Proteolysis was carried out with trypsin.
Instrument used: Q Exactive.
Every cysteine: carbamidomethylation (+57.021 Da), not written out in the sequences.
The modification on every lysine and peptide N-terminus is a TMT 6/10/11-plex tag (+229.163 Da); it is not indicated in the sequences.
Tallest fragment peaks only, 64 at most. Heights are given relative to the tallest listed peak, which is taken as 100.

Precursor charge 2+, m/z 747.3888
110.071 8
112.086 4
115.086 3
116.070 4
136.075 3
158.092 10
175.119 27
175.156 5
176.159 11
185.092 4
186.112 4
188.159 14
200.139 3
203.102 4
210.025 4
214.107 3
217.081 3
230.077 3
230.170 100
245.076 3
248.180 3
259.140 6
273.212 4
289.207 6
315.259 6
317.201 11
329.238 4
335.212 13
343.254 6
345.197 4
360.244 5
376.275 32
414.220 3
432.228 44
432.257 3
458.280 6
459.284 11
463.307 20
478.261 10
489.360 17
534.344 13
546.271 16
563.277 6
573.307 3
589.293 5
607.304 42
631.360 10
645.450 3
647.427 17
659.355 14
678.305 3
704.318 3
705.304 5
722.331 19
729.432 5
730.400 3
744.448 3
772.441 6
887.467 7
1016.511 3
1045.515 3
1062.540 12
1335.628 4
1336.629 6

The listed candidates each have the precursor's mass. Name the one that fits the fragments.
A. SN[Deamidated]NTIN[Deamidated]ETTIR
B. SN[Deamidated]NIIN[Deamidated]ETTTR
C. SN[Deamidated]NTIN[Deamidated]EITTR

B

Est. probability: 99%
Peak identities: y1 (175.119), y4 (478.261), y5 (607.304), y6 (722.331), y9 (1062.540), y10++ (589.293), b1 (317.201), b2 (432.228), b3 (546.271), b4 (659.355), b5 (772.441), b6 (887.467), b7 (1016.511), y1-NH3 (158.092), y2-NH3 (259.140), y6-H2O (704.318), y6-NH3 (705.304), y9-NH3 (1045.515), b2-H2O (414.220), a1 (289.207), a4 (631.360), a5 (744.448), imm. R-NH3 (112.086), whole tag (230.170)